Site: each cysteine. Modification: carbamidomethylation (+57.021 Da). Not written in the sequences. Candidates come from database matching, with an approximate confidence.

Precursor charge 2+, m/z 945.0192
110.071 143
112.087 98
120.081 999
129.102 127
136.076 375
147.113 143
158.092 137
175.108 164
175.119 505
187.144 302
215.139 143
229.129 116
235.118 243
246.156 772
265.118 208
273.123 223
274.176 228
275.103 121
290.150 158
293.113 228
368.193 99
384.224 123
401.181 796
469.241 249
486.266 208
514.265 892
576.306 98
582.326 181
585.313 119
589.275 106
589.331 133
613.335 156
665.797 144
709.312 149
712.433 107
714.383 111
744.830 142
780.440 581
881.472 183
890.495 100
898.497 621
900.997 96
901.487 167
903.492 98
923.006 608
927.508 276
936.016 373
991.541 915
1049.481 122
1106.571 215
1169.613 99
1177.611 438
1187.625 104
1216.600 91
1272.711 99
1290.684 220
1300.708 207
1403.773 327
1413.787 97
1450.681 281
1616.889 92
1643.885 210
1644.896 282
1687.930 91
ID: TIDRLIADTSTIITEAR (99%)
Modifications: none; Error: -1.4 ppm; Intensity explained: 50%; Measured neutral mass: 1888.024 Da; Order not shown by the fragments: T1-I2, S10-T11, T14-E15
Explained peaks: y1 = 175.12, y2 = 246.16, y5 = 589.33, y8 = 890.50, y9 = 991.54, y10 = 1106.57, y11 = 1177.61, y12 = 1290.68, y13 = 1403.77, y14^2+ = 780.44, b2 = 215.14, b4 = 486.27, b6 = 712.43, b8 = 898.50, b11 = 1187.63, b12 = 1300.71, b13 = 1413.79, b15 = 1643.89, y1-NH3 = 158.09, y2-NH3 = 229.13, b4-NH3 = 469.24, b5-NH3 = 582.33, b8-NH3 = 881.47, b11-H2O = 1169.61, b11-H2O^2+ = 585.31, a2 = 187.14, a12 = 1272.71, p-H2O^2+ = 936.02, immonium R-NH3 = 112.09, b15 iso1 = 1644.90

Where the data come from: Organism: Homo sapiens. Experimental condition: clinical group: histologically normal; time: adult; material: frontal cortex; extract: basic reversed-phase peptide fractionation; method: basic reversed-phase fractionation, LTQ Orbitrap Elite; fraction: 06. The proteins were cleaved with trypsin. For these spectra the fragmentation method was HCD.